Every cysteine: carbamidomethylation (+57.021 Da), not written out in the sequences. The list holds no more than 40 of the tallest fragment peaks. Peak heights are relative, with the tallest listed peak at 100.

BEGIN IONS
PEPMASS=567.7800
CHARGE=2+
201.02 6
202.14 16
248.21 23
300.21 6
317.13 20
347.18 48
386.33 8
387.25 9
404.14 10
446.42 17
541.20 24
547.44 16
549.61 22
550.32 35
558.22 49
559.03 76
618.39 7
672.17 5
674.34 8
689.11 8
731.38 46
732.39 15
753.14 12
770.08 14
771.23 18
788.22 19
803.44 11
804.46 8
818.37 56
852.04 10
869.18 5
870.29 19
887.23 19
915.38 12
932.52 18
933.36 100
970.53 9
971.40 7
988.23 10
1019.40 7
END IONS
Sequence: SNDSGDLVVTK - confident, 99%
Molecular formula: C46H79N13O20
Theoretical neutral mass: 1133.5564 Da
Intensity explained: 71%
Bond coverage: 8 of 10
Residues whose order the peaks leave open: S1-N2, D6-L7
Labelled peaks: y2+ (248.21); y3+ (347.18); y4+ (446.42); y6+ (674.34); y7+ (731.38); y8+ (818.37); y9+ (933.36); b2+ (202.14); b3+ (317.13); b4+ (404.14); b7+ (689.11); b8+ (788.22); b9+ (887.23); b10+ (988.23); y9-H2O+ (915.38); b3-NH3+ (300.21); b4-H2O+ (386.33); b4-NH3+ (387.25); b7-NH3+ (672.17); b8-NH3+ (771.23); b9-H2O+ (869.18); b9-NH3+ (870.29); b10-H2O+ (970.53); precursor-H2O++ (559.03); y7+ isotope (732.39)

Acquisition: Source species: Oryza sativa. Peptides were generated by digestion with trypsin. Mass spectrometer: LTQ Orbitrap. Fragment masses are of low resolution, good to about 0.5 m/z.